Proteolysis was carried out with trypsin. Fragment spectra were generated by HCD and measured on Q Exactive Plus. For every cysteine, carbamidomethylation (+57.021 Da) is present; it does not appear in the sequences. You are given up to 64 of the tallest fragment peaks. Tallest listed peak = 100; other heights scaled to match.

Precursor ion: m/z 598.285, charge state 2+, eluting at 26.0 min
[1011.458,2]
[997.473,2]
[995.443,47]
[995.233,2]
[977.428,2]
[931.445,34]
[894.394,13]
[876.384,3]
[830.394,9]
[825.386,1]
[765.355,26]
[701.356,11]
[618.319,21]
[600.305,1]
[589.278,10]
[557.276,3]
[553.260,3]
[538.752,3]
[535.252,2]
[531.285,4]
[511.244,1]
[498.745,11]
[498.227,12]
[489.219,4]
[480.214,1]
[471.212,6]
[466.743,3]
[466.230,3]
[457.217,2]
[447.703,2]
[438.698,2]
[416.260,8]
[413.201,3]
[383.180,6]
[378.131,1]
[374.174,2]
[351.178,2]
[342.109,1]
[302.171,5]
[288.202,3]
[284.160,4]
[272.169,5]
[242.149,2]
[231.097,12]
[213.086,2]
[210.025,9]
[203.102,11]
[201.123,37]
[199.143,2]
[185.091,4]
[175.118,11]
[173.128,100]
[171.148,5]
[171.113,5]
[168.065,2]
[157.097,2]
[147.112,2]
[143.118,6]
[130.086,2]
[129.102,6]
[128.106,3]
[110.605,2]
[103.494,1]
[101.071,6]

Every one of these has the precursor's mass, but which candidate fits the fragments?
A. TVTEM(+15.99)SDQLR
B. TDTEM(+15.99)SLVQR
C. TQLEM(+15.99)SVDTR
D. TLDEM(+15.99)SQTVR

The peptide is TVTEM(+15.99)SDQLR (A). The matched b and y ions number 13 for A, 1 for B, 1 for C and 1 for D.

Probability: 99%
Ion assignments:
m/z 175.118: y1 +R
m/z 288.202: y2 +L
m/z 416.260: y3 +Q
m/z 531.285: y4 +D
m/z 618.319: y5 +S
m/z 765.355: y6 +M(+15.99)
m/z 383.180: y6++
m/z 894.394: y7 +E
m/z 447.703: y7++
m/z 995.443: y8 +T
m/z 498.227: y8++
m/z 201.123: b2 +TV
m/z 302.171: b3 +T
m/z 600.305: y5-H2O
m/z 701.356: y6-CH4SO
m/z 374.174: y6-H2O++
m/z 830.394: y7-CH4SO
m/z 876.384: y7-H2O
m/z 438.698: y7-H2O++
m/z 931.445: y8-CH4SO
m/z 977.428: y8-H2O
m/z 489.219: y8-H2O++
m/z 538.752: y9-H2O++
m/z 284.160: b3-H2O
m/z 413.201: b4-H2O
m/z 173.128: a2
m/z 589.278: precursor-H2O++
m/z 203.102: TE-CO internal
m/z 213.086: TE-H2O internal
m/z 231.097: TE internal
m/z 242.149: QL internal
m/z 378.131: TEM(+15.99) internal
m/z 101.071: imm(Q)